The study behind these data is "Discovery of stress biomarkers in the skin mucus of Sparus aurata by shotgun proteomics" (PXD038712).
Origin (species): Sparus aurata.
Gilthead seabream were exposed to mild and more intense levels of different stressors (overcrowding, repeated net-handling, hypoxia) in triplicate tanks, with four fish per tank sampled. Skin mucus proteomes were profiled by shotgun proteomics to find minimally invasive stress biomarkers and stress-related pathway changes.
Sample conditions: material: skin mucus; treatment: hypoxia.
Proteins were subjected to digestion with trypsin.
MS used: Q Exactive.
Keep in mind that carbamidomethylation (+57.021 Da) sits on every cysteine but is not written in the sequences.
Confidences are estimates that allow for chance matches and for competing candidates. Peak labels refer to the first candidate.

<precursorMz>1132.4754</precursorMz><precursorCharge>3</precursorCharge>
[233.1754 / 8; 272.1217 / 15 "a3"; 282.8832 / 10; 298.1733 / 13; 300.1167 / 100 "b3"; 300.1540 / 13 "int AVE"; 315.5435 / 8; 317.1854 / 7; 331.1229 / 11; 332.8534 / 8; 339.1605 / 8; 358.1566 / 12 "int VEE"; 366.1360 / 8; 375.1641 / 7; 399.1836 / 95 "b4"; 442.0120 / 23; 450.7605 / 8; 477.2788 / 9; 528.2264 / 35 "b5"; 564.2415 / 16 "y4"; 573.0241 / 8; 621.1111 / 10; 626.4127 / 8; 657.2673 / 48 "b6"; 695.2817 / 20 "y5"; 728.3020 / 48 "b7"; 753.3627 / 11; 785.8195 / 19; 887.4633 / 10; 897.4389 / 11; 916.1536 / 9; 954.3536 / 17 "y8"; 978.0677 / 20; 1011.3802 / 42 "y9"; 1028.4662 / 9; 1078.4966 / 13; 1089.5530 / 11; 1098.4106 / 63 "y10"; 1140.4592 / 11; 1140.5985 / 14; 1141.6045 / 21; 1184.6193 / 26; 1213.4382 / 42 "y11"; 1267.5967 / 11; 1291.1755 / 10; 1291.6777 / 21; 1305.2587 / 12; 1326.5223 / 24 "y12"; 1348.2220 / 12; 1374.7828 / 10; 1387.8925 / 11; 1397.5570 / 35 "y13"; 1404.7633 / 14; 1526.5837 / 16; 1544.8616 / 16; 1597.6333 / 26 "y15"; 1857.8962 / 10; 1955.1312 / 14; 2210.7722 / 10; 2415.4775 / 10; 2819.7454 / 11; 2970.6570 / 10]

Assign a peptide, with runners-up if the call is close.
[+42.0106]-ADAVEEALQGDWDQDLAEALDSGGSDMEMER 0.99

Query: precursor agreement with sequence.
The deviation from the calculated m/z of 1132.4769 is -1.3 ppm.

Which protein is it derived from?
TBC1 domain family member 23 (TBC1D23, A0A671W9M4), residues 2 to 32.